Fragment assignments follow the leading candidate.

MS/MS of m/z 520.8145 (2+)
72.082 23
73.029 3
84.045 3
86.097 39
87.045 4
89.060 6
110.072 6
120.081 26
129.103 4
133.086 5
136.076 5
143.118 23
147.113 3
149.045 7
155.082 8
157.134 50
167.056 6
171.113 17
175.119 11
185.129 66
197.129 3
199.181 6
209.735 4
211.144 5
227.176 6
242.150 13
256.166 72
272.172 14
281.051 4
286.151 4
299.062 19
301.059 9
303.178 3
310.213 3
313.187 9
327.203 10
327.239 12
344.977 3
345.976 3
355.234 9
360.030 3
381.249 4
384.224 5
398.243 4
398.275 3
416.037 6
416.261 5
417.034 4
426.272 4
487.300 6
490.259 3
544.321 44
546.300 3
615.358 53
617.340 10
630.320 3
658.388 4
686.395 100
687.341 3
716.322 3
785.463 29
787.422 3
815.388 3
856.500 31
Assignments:
- y7, 686.395
- b3, 256.166
- b2, 185.129
- y6, 615.358
- a2, 157.134
- y5, 544.321
- L/I immonium, 86.097
- y9, 856.500
- y8, 785.463
- V immonium, 72.082
- internal AV-CO, 143.118
- internal AV, 171.113
- internal LQ, 242.150
- a4, 327.239
- y1, 175.119
- b4, 355.234
- internal ALQ, 313.187
- y4, 487.300
- y3, 416.261
- b5, 426.272
- y2-NH3, 286.151
- a5, 398.275
- Q-NH3 immonium, 84.045
- y2, 303.178
First choice: ALAVAAGALQR (confident)
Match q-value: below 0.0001; Species: Cupriavidus necator; Measured neutral mass: 1039.614 Da

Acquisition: The sample under study is from Cupriavidus necator H16. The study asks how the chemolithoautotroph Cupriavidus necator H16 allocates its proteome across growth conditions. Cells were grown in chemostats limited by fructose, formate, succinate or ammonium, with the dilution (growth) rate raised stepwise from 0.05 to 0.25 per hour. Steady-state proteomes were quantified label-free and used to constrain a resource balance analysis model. Experimental condition: strain: H16 (DSM 428); genome: GCA_000009285.2; material: whole cells; setting: chemostat steady state; medium: minimal medium, ammonium limitation (fructose carbon source); dilution rate: 0.25 per hour. The protease here was trypsin. Instrument = Q Exactive HF; fragmentation = HCD.